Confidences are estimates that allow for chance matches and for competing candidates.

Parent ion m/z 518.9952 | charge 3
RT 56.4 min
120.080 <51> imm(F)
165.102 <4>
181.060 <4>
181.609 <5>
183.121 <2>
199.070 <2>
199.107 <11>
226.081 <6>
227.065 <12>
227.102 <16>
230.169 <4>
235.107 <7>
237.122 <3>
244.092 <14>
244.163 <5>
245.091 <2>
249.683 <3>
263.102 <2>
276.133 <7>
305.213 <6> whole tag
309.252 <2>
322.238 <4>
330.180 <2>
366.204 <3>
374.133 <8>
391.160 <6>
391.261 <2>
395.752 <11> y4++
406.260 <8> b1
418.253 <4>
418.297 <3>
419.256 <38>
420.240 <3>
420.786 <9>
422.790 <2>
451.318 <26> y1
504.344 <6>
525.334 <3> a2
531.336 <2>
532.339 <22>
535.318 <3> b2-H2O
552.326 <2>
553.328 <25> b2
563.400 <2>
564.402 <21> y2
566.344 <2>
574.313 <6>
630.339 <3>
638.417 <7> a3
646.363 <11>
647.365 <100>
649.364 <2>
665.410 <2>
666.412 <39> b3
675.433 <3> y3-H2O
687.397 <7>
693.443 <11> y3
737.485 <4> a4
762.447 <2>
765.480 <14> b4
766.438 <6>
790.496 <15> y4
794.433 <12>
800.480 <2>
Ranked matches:
1) (tmtpro)-TFLVPEIK(tmtpro), 99%
Mods: a TMTpro tag on the N-terminus and a TMTpro tag on K8
Theoretical neutral mass: 1553.9678 Da
Precursor error: -2.6 ppm
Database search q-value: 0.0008
Protein's organism: Homo sapiens
Observed mass: 1553.964 Da

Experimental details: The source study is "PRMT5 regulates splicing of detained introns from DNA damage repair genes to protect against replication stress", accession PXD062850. The sample was sourced from Homo sapiens. Sample conditions: material: Merkel cell carcinoma cells. Digestion protease: trypsin. For these measurements the instrument was Orbitrap Eclipse and fragmentation was done by HCD.